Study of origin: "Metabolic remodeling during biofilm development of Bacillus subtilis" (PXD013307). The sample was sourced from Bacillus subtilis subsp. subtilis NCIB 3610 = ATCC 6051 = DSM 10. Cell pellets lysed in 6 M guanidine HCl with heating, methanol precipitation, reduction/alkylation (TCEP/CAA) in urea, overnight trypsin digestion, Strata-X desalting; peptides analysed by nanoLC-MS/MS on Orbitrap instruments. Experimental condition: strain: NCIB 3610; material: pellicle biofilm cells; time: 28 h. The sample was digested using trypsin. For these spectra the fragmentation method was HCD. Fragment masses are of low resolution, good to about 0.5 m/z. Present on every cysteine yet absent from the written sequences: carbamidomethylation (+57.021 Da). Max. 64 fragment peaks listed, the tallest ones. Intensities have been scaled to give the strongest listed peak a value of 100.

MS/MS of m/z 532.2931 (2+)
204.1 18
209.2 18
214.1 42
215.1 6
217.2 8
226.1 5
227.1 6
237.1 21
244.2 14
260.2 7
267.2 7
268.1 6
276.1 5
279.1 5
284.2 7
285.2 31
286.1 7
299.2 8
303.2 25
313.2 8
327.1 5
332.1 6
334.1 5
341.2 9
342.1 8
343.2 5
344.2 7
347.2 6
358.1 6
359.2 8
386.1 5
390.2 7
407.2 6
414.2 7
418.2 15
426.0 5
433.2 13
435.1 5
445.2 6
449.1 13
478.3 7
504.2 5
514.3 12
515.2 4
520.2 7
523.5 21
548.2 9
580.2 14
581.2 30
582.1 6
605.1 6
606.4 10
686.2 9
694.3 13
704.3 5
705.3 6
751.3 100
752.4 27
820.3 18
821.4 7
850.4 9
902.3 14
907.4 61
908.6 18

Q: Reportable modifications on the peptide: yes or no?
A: Nope.

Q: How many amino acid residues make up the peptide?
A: Number of residues: 11.

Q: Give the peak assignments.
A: [(204.1, "y2"), (303.2, "y3"), (418.2, "y4"), (581.2, "y5"), (694.3, "y6"), (751.3, "y7"), (850.4, "y8"), (907.4, "y9"), (214.1, "b3"), (313.2, "b4"), (285.2, "y3-H2O or a4"), (523.5, "precursor-H2O^2"), (582.1, "y5 isotope"), (752.4, "y7 isotope"), (908.6, "y9 isotope")]

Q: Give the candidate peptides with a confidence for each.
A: GVGVGLYDVGK
Probability: 99%

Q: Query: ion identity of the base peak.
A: Peak at m/z 751.3, assigned y7: the last 7 residues (GLYDVGK), charge 1+.

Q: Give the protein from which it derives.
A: Toxin YokI (yokI, O31998), residues 300 to 310 (shared; other genes: 2).

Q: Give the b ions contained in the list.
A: b3 and b4.

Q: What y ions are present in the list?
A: y2, y3, y4, y5, y6, y7, y8 and y9.